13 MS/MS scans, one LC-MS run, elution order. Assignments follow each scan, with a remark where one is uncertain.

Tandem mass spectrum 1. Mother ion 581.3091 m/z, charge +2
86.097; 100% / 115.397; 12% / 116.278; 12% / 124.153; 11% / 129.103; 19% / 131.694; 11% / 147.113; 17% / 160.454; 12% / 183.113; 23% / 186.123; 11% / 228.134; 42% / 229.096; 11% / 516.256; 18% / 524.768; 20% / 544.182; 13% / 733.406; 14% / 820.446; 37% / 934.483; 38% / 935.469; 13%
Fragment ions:
| m/z | ion |
|---|---|
| 147.113 | y1 |
| 733.406 | y6 |
| 820.446 | y7 |
| 934.483 | y8 |
| 524.768 | y9^2 |
| 228.134 | b2 |
| 129.103 | y1-18 |
| 516.256 | y9-17^2 |
| 86.097 | immonium L/I |
Best match: LNNSTELKDK - confident, 99%

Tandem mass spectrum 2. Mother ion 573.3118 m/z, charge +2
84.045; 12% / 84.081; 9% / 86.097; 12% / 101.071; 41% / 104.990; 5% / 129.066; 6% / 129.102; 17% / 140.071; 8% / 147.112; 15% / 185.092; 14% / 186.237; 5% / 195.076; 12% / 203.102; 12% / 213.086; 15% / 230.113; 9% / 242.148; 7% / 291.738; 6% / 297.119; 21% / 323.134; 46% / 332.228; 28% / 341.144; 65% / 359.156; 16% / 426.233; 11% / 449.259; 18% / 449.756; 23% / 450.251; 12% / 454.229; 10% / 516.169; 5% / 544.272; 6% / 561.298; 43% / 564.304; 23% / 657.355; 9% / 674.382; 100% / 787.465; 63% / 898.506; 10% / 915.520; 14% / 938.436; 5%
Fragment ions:
| m/z | ion |
|---|---|
| 147.112 | y1 |
| 332.228 | y3 |
| 561.298 | y5 |
| 674.382 | y6 |
| 787.465 | y7 |
| 915.520 | y8 |
| 359.156 | b3 |
| 129.102 | y1-18 |
| 544.272 | y5-17 |
| 657.355 | y6-17 |
| 449.259 | y8-18^2 |
| 449.756 | y8-17^2 |
| 213.086 | b2-18 |
| 341.144 | b3-18 |
| 454.229 | b4-18 |
| 203.102 | a2 |
| 564.304 | precursor-18^2 |
| 230.113 | int TQ |
| 242.148 | int QI |
| 84.045 | immonium E-18 |
| 84.081 | immonium K-17 |
| 86.097 | immonium L/I |
| 101.071 | immonium Q |
Best match: ETQILNDGKK - confident, 99%

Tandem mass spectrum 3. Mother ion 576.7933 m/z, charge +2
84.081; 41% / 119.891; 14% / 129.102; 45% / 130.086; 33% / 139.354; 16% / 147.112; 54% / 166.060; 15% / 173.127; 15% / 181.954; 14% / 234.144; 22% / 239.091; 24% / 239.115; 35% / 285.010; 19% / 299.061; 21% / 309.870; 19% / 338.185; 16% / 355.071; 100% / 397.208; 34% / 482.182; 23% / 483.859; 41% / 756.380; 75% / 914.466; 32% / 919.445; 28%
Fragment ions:
| m/z | ion |
|---|---|
| 147.112 | y1 |
| 234.144 | y2 |
| 397.208 | y3 |
| 914.466 | y7 |
| 239.115 | b2 |
| 338.185 | b3 |
| 756.380 | b6 |
| 919.445 | b7 |
| 129.102 | y1-18 |
| 130.086 | y1-17 |
| 84.081 | immonium K-17 |
Best match: THVRFDYSK - confident, 99%

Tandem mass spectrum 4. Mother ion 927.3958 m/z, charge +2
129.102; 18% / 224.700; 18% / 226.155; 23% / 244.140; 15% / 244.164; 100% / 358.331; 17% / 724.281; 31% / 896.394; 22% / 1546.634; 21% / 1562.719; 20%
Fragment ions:
| m/z | ion |
|---|---|
| 244.164 | y2 |
| 129.102 | y1-18 |
| 226.155 | y2-18 |
| 1546.634 | b13-64 |
Best match: GTFTM(+15.99)HM(+15.99)DHYEEVPK - tentative, 60%

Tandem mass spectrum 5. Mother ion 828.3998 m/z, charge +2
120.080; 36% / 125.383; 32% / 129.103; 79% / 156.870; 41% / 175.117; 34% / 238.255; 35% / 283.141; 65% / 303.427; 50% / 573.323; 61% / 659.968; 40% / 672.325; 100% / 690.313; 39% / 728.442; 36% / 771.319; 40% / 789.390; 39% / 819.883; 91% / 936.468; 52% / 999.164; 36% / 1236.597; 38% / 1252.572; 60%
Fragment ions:
| m/z | ion |
|---|---|
| 175.117 | y1 |
| 789.390 | y6 |
| 936.468 | y7 |
| 1252.572 | y10 |
| 672.325 | y5-18 |
| 819.883 | precursor-17^2 |
| 120.080 | immonium F |
Best match: KAGFSNDFVQSHYR - fairly confident, 90%

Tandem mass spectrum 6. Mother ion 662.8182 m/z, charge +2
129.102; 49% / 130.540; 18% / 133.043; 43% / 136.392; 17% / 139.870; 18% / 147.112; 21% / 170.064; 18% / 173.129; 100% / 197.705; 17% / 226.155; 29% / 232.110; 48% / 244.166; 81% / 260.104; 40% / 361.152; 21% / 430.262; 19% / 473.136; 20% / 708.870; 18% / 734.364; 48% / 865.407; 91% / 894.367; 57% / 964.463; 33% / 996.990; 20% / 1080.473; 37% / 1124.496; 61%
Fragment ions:
| m/z | ion |
|---|---|
| 147.112 | y1 |
| 734.364 | y7 |
| 865.407 | y8 |
| 964.463 | y9 |
| 1124.496 | y10 |
| 361.152 | b3 |
| 129.102 | y1-18 |
| 173.129 | a2 |
| 232.110 | int VC(+57.02)-28 |
| 260.104 | int VC(+57.02) |
| 133.043 | immonium C(cam) |
Best match: TVC(+57.02)VMANDSTVK - fairly confident, 90%

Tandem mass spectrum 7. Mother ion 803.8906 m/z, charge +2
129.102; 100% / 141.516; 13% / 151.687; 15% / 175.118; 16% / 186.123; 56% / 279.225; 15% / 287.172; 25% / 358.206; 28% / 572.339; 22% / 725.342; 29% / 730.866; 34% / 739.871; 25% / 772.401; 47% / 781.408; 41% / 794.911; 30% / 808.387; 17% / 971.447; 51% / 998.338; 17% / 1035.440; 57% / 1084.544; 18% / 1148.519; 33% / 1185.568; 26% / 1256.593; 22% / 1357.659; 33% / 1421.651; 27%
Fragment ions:
| m/z | ion |
|---|---|
| 725.342 | y6 |
| 1035.440 | y8 |
| 1148.519 | y9 |
| 1421.651 | y12 |
| 186.123 | b2 |
| 287.172 | b3 |
| 358.206 | b4 |
| 572.339 | b6 |
| 129.102 | y1-18 |
| 971.447 | y8-64 |
| 1185.568 | y10-64 |
| 1357.659 | y12-64 |
Best match: GKTATIYM(+15.99)TFENSK - fairly confident, 90%

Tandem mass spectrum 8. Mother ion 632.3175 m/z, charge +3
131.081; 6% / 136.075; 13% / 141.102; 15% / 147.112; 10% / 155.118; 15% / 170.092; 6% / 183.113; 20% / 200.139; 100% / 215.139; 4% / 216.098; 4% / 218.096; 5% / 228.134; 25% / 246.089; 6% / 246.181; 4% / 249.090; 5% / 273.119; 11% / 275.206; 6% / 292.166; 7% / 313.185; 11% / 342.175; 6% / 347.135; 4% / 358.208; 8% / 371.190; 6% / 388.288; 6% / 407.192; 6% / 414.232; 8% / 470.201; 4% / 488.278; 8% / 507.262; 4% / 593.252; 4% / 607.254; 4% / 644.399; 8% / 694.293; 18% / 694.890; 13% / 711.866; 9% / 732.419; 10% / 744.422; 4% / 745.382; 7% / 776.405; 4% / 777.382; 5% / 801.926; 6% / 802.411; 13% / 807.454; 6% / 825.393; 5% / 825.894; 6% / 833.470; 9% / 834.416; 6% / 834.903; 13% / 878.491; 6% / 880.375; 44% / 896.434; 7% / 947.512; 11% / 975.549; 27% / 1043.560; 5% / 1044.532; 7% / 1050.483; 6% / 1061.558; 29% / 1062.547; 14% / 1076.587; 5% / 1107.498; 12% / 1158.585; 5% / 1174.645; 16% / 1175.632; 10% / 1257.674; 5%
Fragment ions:
| m/z | ion |
|---|---|
| 147.112 | y1 |
| 275.206 | y2 |
| 388.288 | y3 |
| 732.419 | y6 |
| 833.470 | y7 |
| 947.512 | y8 |
| 1061.558 | y9 |
| 1174.645 | y10 |
| 711.866 | y12^2 |
| 777.382 | y13^2 |
| 834.416 | y14^2 |
| 228.134 | b2 |
| 342.175 | b3 |
| 358.208 | y6-17^2 |
| 1043.560 | y9-18 |
| 1044.532 | y9-17 |
| 1257.674 | y11-64 |
| 745.382 | y13-64^2 |
| 802.411 | y14-64^2 |
| 825.393 | y14-18^2 |
| 825.894 | y14-17^2 |
| 200.139 | a2 |
| 216.098 | int NT |
| 218.096 | int NM-28 |
| 246.089 | int NM |
| 249.090 | int TM(+15.99) |
| 347.135 | int NMT |
Best match: NINMTM(+15.99)INNTNTELKK - fairly confident, 85% or NINM(+15.99)TMINNTNTELKK - doubtful, 10%
The site of the modification is ambiguous.
Another precursor seems to contribute: YKDVPSKTPAYGEVLVK [z=3] - y2 246.181, b2 292.166, b3 407.192, y6 644.399, y7 807.454, y8 878.491, y9 975.549

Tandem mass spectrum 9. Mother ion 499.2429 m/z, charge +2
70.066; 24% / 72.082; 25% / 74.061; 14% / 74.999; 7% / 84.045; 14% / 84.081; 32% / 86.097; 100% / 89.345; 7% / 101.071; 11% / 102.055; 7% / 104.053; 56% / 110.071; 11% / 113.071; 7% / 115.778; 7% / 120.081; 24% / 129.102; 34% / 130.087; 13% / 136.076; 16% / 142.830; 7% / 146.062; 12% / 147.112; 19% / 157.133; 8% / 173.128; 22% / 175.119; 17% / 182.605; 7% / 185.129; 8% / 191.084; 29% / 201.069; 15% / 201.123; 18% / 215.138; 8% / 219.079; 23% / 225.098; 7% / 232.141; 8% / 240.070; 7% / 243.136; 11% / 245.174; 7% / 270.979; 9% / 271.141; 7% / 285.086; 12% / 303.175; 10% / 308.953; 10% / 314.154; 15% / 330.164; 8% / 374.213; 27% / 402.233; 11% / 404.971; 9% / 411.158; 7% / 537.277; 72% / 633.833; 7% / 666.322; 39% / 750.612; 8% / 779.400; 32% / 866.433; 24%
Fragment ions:
| m/z | ion |
|---|---|
| 175.119 | y1 |
| 232.141 | y2 |
| 303.175 | y3 |
| 374.213 | y4 |
| 537.277 | y5 |
| 666.322 | y6 |
| 779.400 | y7 |
| 866.433 | y8 |
| 219.079 | b2 |
| 201.069 | b2-18 |
| 314.154 | b3-18 |
| 191.084 | a2 |
| 173.128 | int SL-28 |
| 201.123 | int SL |
| 215.138 | int LE-28 |
| 243.136 | int LE |
| 330.164 | int SLE |
| 84.045 | immonium E-18 |
| 86.097 | immonium L/I |
| 102.055 | immonium E |
| 104.053 | immonium M |
| 136.076 | immonium Y |
Best match: MSLEYAAGR - confident, 99%

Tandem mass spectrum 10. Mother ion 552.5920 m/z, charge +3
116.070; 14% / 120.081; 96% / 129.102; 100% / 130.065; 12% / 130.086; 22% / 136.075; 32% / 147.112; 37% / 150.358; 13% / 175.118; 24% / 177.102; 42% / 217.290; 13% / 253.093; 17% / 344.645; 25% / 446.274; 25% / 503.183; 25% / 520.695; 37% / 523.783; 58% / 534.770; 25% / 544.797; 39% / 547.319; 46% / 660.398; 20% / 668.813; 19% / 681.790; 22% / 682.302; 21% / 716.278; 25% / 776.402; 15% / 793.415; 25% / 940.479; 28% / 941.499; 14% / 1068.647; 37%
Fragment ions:
| m/z | ion |
|---|---|
| 147.112 | y1 |
| 793.415 | y6 |
| 940.479 | y7 |
| 668.813 | y10^2 |
| 716.278 | b6 |
| 681.790 | b11^2 |
| 129.102 | y1-18 |
| 130.086 | y1-17 |
| 776.402 | y6-17 |
| 177.102 | a2 |
| 120.081 | immonium F |
Best match: GFDHC(+57.02)VFVDREFK - fairly confident, 90%

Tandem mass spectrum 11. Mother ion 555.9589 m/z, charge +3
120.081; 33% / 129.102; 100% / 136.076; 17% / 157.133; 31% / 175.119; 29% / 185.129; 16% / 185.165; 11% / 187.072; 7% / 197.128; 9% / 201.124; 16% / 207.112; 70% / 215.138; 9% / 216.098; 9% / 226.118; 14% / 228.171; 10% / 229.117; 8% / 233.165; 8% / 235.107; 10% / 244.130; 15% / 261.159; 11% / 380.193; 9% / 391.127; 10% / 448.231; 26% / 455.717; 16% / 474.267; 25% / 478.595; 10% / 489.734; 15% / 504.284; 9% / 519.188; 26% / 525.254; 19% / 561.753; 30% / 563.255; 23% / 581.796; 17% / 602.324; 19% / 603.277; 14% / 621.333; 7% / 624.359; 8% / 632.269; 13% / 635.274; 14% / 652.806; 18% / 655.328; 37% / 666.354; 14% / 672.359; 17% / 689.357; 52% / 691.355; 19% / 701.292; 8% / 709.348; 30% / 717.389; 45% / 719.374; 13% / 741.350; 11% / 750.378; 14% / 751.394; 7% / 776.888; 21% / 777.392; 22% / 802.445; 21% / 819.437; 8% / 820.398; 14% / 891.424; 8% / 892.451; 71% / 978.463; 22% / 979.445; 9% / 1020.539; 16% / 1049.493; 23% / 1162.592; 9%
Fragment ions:
| m/z | ion |
|---|---|
| 175.119 | y1 |
| 448.231 | y3 |
| 563.255 | y4 |
| 691.355 | y5 |
| 820.398 | y6 |
| 891.424 | y7 |
| 978.463 | y8 |
| 489.734 | y8^2 |
| 1049.493 | y9 |
| 525.254 | y9^2 |
| 1162.592 | y10 |
| 581.796 | y10^2 |
| 655.328 | y11^2 |
| 719.374 | y12^2 |
| 776.888 | y13^2 |
| 229.117 | b2 |
| 504.284 | b4 |
| 244.130 | b4-17^2 |
| 201.124 | a2 |
| 120.081 | immonium F |
| 777.392 | y13^2 iso1 |
Best match: IDKFLASAEKDWSR - confident, 99%
Another precursor seems to contribute: IHEIAGEPFNINSPK [z=3] - b3 380.193, b6 621.333, b7 750.378, y7 819.437

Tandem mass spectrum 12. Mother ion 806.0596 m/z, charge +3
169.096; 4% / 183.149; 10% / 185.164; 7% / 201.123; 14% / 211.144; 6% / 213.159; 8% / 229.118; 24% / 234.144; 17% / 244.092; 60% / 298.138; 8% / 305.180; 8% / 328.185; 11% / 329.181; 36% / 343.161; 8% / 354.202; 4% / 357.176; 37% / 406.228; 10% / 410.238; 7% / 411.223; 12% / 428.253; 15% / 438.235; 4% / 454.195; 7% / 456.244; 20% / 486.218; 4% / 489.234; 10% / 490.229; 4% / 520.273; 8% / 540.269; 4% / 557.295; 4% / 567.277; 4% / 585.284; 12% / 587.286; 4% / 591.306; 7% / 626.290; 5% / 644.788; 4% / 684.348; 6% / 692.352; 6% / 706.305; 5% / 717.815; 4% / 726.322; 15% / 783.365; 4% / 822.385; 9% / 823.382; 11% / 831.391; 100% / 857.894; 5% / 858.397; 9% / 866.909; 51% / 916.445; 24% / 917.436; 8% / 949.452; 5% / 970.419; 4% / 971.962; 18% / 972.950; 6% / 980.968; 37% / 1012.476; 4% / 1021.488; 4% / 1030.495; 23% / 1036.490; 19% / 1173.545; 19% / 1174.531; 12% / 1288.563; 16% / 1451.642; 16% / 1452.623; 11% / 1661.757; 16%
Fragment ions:
| m/z | ion |
|---|---|
| 234.144 | y2 |
| 305.180 | y3 |
| 406.228 | y4 |
| 520.273 | y5 |
| 591.306 | y6 |
| 692.352 | y7 |
| 949.452 | y9 |
| 1036.490 | y10 |
| 1173.545 | y11 |
| 587.286 | y11^2 |
| 1288.563 | y12 |
| 644.788 | y12^2 |
| 1451.642 | y13 |
| 726.322 | y13^2 |
| 1661.757 | y15 |
| 831.391 | y15^2 |
| 866.909 | y16^2 |
| 916.445 | y17^2 |
| 980.968 | y18^2 |
| 1030.495 | y19^2 |
| 244.092 | b3 |
| 357.176 | b4 |
| 456.244 | b5 |
| 585.284 | b6 |
| 684.348 | b7 |
| 717.815 | y13-17^2 |
| 822.385 | y15-18^2 |
| 857.894 | y16-18^2 |
| 858.397 | y16-17^2 |
| 971.962 | y18-18^2 |
| 1021.488 | y19-18^2 |
| 438.235 | b5-18 |
| 567.277 | b6-18 |
| 329.181 | a4 |
| 557.295 | a6 |
| 169.096 | int AP |
| 183.149 | int PI-28 |
| 185.164 | int LV-28 |
| 201.123 | int DL-28 |
| 211.144 | int PI |
| 213.159 | int LV |
| 229.118 | int DL |
| 328.185 | int DLV |
| 489.234 | int PIYD |
| 626.290 | int PIYDH |
Best match: GADLVEVAPIYDHSEQTANTASK - confident, 99%

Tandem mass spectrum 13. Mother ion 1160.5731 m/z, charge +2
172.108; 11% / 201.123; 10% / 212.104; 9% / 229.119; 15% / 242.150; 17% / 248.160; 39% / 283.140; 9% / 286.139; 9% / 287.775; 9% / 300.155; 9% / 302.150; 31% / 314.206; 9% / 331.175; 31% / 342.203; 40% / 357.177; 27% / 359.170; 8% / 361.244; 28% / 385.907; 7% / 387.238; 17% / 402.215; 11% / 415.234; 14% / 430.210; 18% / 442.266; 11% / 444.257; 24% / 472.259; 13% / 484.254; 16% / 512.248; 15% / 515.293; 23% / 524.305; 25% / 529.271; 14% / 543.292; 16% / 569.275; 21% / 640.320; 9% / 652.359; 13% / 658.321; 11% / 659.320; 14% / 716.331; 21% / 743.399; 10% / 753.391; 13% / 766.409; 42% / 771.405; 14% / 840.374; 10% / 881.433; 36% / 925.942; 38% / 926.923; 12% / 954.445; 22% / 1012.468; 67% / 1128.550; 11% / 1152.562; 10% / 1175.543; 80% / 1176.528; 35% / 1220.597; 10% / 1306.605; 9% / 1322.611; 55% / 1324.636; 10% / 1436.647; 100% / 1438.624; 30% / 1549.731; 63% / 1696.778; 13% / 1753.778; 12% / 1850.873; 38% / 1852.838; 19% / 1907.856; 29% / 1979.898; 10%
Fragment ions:
| m/z | ion |
|---|---|
| 248.160 | y2 |
| 361.244 | y3 |
| 524.305 | y4 |
| 652.359 | y5 |
| 766.409 | y6 |
| 881.433 | y7 |
| 1012.468 | y8 |
| 1175.543 | y9 |
| 1322.611 | y10 |
| 1436.647 | y11 |
| 1549.731 | y12 |
| 1696.778 | y13 |
| 1850.873 | y15 |
| 925.942 | y15^2 |
| 954.445 | y16^2 |
| 229.119 | b2 |
| 342.203 | b3 |
| 771.405 | b8 |
| 753.391 | b8-18 |
| 201.123 | a2 |
| 314.206 | a3 |
| 212.104 | int GPG |
| 242.150 | int IAG |
| 283.140 | int AGPG |
| 300.155 | int DIA |
| 302.150 | int PGF |
| 357.177 | int DIAG |
| 359.170 | int GPGF |
| 415.234 | int PGFI |
Best match: LDIAGPGFINFYMDNQYLTK - confident, 99%

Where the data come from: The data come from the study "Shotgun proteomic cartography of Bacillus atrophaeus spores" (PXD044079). The sample material stems from Bacillus atrophaeus ATCC 9372. Shotgun proteomics was used to catalogue the proteome of Bacillus atrophaeus spores, a biological indicator used to test decontamination procedures. Four spore protein samples were analysed. Recorded for this sample: strain: ATCC 9372; material: spores; extract: SDS-PAGE single band, trypsin digest. Protease for the digest: trypsin. For these measurements the instrument was Q Exactive HF.